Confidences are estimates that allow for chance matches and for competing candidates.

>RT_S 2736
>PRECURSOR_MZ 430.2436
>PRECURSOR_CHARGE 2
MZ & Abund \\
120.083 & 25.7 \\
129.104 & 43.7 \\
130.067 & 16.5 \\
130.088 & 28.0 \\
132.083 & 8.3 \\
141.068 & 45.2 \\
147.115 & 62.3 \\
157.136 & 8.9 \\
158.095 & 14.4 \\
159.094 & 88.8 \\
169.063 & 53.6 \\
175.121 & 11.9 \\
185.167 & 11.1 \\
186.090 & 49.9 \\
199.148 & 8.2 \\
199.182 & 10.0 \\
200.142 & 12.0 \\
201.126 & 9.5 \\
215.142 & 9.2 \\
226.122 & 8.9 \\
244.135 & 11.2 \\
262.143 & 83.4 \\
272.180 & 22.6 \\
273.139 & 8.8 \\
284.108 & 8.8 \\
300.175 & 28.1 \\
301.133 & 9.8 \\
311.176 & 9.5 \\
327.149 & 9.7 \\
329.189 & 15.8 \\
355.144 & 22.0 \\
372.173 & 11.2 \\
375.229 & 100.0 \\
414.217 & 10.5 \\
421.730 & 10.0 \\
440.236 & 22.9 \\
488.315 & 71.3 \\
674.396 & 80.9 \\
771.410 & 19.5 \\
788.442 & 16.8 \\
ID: ANWLLDK
Probability correct: 0.99
Lower-ranked matches: none
Modified residues: none
Theoretical neutral mass: 858.4600 Da
Mass error: +14.8 ppm
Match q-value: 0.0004
Stretches of unproven order: none
Peaks accounted for: {"147.115": "y1", "262.143": "y2", "375.229": "y3", "488.315": "y4", "674.396": "y5", "788.442": "y6", "186.090": "b2", "372.173": "b3", "129.104": "y1-H2O", "130.088": "y1-NH3", "244.135": "y2-H2O", "329.189": "y5-NH3++", "771.410": "y6-NH3", "169.063": "b2-NH3", "355.144": "b3-NH3", "158.095": "a2", "421.730": "precursor-NH3++", "272.180": "WL-CO internal", "273.139": "NW-CO internal", "300.175": "WL internal", "301.133": "NW internal", "414.217": "NWL internal", "159.094": "imm(W)"}

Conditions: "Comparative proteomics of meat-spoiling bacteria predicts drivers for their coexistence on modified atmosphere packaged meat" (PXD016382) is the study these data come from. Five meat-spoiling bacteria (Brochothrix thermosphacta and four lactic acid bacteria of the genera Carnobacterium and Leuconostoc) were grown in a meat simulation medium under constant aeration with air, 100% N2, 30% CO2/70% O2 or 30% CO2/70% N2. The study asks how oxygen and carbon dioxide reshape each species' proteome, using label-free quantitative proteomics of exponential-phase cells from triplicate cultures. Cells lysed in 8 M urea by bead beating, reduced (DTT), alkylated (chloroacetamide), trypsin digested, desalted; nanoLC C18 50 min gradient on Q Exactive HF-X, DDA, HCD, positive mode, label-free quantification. Sample conditions: material: bacterial cells; medium: meat simulation medium; time: exponential growth phase. Peptides were produced with trypsin as the protease. Data were collected with HCD fragmentation on Q Exactive HF-X.